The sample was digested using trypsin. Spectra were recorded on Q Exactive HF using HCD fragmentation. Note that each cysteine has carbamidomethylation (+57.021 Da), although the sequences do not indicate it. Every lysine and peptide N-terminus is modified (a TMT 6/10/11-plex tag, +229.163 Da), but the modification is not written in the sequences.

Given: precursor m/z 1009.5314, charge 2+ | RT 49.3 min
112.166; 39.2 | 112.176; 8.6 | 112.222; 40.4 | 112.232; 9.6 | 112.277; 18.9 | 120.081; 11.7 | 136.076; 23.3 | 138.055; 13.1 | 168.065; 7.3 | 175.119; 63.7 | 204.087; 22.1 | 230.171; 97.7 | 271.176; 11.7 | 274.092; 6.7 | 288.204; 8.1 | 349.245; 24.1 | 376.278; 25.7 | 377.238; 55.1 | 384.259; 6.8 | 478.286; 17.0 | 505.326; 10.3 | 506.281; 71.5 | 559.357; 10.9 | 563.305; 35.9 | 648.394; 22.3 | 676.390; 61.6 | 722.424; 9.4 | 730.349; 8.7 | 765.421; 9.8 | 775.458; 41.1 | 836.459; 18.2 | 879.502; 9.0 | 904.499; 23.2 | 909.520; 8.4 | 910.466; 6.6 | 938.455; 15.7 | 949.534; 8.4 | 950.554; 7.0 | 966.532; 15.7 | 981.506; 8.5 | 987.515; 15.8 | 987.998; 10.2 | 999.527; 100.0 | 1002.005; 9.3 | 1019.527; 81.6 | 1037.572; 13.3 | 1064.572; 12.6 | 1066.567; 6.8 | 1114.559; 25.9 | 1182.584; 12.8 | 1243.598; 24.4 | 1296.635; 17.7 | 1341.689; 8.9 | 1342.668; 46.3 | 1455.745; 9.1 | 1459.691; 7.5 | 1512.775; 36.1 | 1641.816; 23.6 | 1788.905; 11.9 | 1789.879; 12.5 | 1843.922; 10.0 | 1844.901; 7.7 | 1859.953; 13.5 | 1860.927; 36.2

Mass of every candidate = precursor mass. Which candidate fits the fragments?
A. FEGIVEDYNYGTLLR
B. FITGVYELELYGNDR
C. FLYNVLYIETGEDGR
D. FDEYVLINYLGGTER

Candidate A. Tally of matched b and y ions: 23 for A, 5 for B, 4 for C and 4 for D.

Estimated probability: 0.99
Peak labels: 175.119 y1+ +R, 288.204 y2+ +L, 559.357 y5+ +GTL, 722.424 y6+ +Y, 836.459 y7+ +N, 999.527 y8+ +Y, 1114.559 y9+ +D, 1243.598 y10+ +E, 1342.668 y11+ +V, 1455.745 y12+ +I, 1512.775 y13+ +G, 1641.816 y14+ +E, 377.238 b1+ +F, 506.281 b2+ +E, 563.305 b3+ +G, 676.390 b4+ +I, 775.458 b5+ +V, 904.499 b6+ +E, 1019.527 b7+ +D, 1182.584 b8+ +Y, 1296.635 b9+ +N, 1459.691 b10+ +Y, 1843.922 b14+, 271.176 y2-NH3+, 384.259 y3-NH3+, 349.245 a1+, 478.286 a2+, 648.394 a4+, 120.081 immonium F, 136.076 immonium Y, 230.171 tag ion
Probably mixed in: LCYVALDFEQEM[Oxidation]ATAASSSSLEK [z=3] - 376.278 y1+, 765.421 b4+, 879.502 y6+, 949.534 b6+, 966.532 y7+, 1037.572 y8+, 1064.572 b7+